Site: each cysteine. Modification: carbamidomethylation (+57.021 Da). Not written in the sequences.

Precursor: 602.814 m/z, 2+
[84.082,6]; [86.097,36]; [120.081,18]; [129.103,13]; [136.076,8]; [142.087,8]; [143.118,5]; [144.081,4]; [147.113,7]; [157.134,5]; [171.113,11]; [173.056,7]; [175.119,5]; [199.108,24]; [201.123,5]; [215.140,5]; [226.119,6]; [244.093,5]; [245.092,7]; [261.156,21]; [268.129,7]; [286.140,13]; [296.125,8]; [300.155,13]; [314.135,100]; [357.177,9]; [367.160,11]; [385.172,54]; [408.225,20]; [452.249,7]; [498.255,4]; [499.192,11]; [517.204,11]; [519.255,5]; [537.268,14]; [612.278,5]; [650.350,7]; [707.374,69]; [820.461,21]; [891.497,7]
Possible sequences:
#1 [+27.9949]-LGDAIGLEFNK [probable]
PTMs: formylation on the N-terminus; Cleavages seen: 10 of 10; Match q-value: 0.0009; Protein's organism: Sordaria macrospora; Precursor neutral mass: 1203.613 Da
Matched peaks:
| m/z | ion |
|---|---|
| 147.113 | y1 |
| 261.156 | y2 |
| 408.225 | y3 |
| 537.268 | y4 |
| 650.350 | y5 |
| 707.374 | y6 |
| 820.461 | y7 |
| 891.497 | y8 |
| 142.087 | b1 |
| 199.108 | b2 |
| 314.135 | b3 |
| 385.172 | b4 |
| 498.255 | b5 |
| 129.103 | y1-H2O |
| 519.255 | y4-H2O |
| 296.125 | b3-H2O |
| 367.160 | b4-H2O |
| 171.113 | a2 |
| 286.140 | a3 |
| 357.177 | a4 |
| 173.056 | int GD |
| 244.093 | int GDA |
| 300.155 | int DAI |
| 84.082 | imm. K-NH3 |
| 86.097 | imm. L/I |
| 120.081 | imm. F |

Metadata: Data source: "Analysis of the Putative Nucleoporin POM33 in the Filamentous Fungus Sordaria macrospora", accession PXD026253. Organism of origin: Sordaria macrospora. Conditions of this sample: material: mycelium; medium: biomalt maize medium (BMM), liquid; time: 3 days growth; extract: anti-TagRFP-T pulldown, in-gel tryptic digest. Cleavage enzyme: trypsin. For these measurements the instrument was Q Exactive HF. Fragments with a clear isotope pattern were recalculated as singly charged ions.